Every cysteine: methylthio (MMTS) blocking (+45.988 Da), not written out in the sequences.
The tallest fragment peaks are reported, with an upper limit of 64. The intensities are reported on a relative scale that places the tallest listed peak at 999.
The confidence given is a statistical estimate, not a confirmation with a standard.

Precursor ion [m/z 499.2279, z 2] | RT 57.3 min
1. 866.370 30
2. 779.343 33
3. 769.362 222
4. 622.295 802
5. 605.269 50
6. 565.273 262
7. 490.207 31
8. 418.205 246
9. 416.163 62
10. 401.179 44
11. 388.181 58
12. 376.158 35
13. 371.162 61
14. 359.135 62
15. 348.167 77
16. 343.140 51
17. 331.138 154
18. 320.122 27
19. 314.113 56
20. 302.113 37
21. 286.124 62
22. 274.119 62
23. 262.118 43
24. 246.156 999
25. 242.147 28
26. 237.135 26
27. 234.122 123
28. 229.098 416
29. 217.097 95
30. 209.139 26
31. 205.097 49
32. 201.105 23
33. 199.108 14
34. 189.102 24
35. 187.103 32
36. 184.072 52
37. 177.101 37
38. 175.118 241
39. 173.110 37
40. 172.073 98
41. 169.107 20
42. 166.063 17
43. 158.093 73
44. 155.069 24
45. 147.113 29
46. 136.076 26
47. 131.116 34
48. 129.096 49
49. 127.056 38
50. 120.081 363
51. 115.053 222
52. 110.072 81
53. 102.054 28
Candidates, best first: {"GGNFGFGDAR": "very strong"}
Formula: C43H60N14O14 | Precursor error: -0.1 ppm | From protein: Heteroous nuclear ribonucleoprotein A2/B1 (HNRNPA2B1, Q5ZME1) | Location: 200-209 | Protein's organism: Gallus gallus | Order not fixed by the main ion series: G1-N3, G7-D8
Peak assignments: {"y(2)": 246.156, "y(6)": 622.295, "imm(F)": 120.081, "y(5)": 565.273, "y(4)": 418.205, "y(1)": 175.118, "y(7)": 769.362, "internal NF-CO": 234.122, "internal GN": 172.073, "a(4)": 348.167, "y(1)-NH3": 158.093, "b(4)-NH3": 359.135, "y(6)-NH3": 605.269, "internal FG": 205.097, "y(4)-NH3": 401.179, "internal NF": 262.118, "internal FG-CO": 177.101, "b(4)": 376.158, "internal FGD": 320.122}

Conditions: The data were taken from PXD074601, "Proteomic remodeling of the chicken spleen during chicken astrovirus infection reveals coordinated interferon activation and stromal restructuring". The sample comes from Gallus gallus. Digest: trypsin. The mass spectrometer used for acquisition was Q Exactive.